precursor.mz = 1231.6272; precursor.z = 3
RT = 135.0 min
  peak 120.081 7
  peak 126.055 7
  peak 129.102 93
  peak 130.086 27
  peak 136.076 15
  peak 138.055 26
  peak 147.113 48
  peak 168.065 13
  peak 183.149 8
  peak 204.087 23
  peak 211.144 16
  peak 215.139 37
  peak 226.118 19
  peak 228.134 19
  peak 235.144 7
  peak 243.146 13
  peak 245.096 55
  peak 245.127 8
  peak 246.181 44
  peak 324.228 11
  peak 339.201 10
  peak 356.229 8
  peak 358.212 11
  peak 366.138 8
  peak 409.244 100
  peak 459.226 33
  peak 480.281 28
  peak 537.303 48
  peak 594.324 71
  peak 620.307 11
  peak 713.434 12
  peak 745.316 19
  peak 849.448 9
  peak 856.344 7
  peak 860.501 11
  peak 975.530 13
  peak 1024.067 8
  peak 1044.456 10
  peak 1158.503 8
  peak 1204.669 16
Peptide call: LNKPFLFDTKPLIVQYEVNFQNGIEC(triox)GGAYVK
Confidence in the match: probable
Modifications: trioxidation on C26
Chemical formula: C170H258N40O50S
Theoretical neutral mass: 3691.8596 Da
Protein's organism: Mus musculus
Neutral mass: 3691.860 Da
Assigned peaks: 120.081 = immonium F | 129.102 = y(1)-H2O | 130.086 = y(1)-NH3 | 136.076 = immonium Y | 147.113 = y(1) | 183.149 = int. PL-CO | 211.144 = int. PL | 228.134 = b(2) | 243.146 = int. NK | 245.127 = int. PF | 246.181 = y(2) | 324.228 = int. PLI | 339.201 = b(3)-NH3 | 356.229 = b(3) | 358.212 = int. PFL | 409.244 = y(3) | 480.281 = y(4) | 537.303 = y(5) | 594.324 = y(6) | 620.307 = int. PFLFD | 713.434 = b(6) | 745.316 = y(7) | 856.344 = y(8)-H2O | 860.501 = b(7) | 975.530 = b(8) | 1024.067 = b(17)^2 | 1044.456 = y(10) | 1158.503 = y(11) | 1204.669 = b(10)

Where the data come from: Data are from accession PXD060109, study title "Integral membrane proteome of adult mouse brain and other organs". Biological source: Mus musculus. Conditions of this sample: genotype: wild type; material: lung; extract: integral membrane fraction (carbonate-extracted); time: adult. Protease for the digest: trypsin.